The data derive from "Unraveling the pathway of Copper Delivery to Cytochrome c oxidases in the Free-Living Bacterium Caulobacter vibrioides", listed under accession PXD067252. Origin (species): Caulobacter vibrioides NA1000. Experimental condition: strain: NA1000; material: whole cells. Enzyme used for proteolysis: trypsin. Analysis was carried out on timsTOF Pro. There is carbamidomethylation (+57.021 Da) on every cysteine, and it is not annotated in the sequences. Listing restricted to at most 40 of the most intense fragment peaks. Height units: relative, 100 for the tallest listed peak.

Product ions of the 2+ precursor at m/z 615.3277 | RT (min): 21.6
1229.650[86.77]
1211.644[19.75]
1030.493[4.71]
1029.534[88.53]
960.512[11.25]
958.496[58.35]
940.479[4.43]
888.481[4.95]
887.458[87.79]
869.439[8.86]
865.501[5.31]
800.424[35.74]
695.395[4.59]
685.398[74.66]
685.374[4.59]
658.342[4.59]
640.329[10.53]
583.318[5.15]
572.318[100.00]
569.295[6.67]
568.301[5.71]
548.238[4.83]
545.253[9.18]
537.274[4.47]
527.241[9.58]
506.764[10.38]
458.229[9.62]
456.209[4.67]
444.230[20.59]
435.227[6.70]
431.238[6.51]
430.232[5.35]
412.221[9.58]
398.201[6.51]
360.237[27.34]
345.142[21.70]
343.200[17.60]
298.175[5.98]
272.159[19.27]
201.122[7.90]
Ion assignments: 572.32 = y5, 1029.53 = y10, 887.46 = y8, 1229.65 = parent, 685.40 = y6, 958.50 = y9, 800.42 = y7, 360.24 = y3, 345.14 = internal AASD, 444.23 = y8^2, 272.16 = b3, 343.20 = b4, 640.33 = b7-18, 506.76 = y10-17^2, 458.23 = y4-17, 412.22 = b5-18, 527.24 = b6-18, 545.25 = b6, 869.44 = y8-18, 201.12 = b2, 435.23 = y8-18^2, 398.20 = internal PDGK, 430.23 = b5, 658.34 = b7, 940.48 = y9-18
Match: SLAASDLPDGKR
Confidence: firm, 99%
Modifications: none
Calculated monoisotopic mass: 1228.6412 Da
Intensity explained: 88%
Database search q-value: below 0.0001
Species: Caulobacter vibrioides
Residues whose order the peaks leave open: S1-L2, P8-D9, G10-R12
Likely also present: SM[Oxidation]EALIHHFK [z=2] - 431.24 = y3, 548.24 = b5, 568.30 = y4, 865.50 = y7